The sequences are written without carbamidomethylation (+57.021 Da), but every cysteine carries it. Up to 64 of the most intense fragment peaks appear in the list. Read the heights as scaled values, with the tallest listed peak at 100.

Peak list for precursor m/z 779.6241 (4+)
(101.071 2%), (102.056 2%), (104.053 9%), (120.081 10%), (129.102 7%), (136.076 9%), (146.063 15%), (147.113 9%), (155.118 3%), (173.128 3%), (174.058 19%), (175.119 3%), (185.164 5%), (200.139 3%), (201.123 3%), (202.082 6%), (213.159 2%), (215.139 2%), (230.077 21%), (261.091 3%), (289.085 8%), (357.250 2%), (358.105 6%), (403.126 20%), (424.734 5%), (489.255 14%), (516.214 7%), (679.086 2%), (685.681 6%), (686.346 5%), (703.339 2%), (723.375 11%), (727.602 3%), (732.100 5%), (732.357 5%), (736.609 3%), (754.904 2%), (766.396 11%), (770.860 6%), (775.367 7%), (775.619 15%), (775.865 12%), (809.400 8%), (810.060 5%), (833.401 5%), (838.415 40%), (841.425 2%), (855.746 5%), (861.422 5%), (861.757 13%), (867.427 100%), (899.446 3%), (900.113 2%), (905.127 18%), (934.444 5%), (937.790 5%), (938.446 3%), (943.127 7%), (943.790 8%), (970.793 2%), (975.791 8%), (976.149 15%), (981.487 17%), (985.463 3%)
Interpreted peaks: 175.119 [y1], 424.734 [y7²⁺], 489.255 [y8²⁺], 685.681 [y17³⁺], 723.375 [y18³⁺], 766.396 [y19³⁺], 809.400 [y20³⁺], 838.415 [y21³⁺], 867.427 [y22³⁺], 905.127 [y23³⁺], 943.127 [y24³⁺], 981.487 [y25³⁺], 174.058 [b1], 289.085 [b2], 403.126 [b3], 516.214 [b4], 146.063 [a1], 261.091 [a2], 775.367 [parent-NH3⁴⁺], 173.128 [internal-LS-CO], 201.123 [internal-LS], 202.082 [internal-DN-CO], 215.139 [internal-IT], 230.077 [internal-DN], 101.071 [imm(Q)], 102.056 [imm(E)], 104.053 [imm(M)], 775.619 [parent-NH3⁴⁺ M+1], 775.865 [parent-NH3⁴⁺ M+2]
Putative peptide: [+42.0106]-MDNLSSEEIQQRAHQITDESLESTRR, 0.90
Modifications: acetylation on the N-terminus; Mass error: +1.2 ppm; Backbone bonds with an ion: 12 of 25; From protein: Synaptosomal-associated protein 23 (SNAP23, O00161)

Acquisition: The sample derives from Homo sapiens. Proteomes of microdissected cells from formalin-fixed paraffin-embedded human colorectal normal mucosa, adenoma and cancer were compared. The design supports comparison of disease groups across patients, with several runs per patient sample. Conditions of this sample: material: colorectal tissue, microdissected cells (FFPE); clinical group: cancer. Enzymatic digestion was performed using trypsin. Fragmentation | HCD.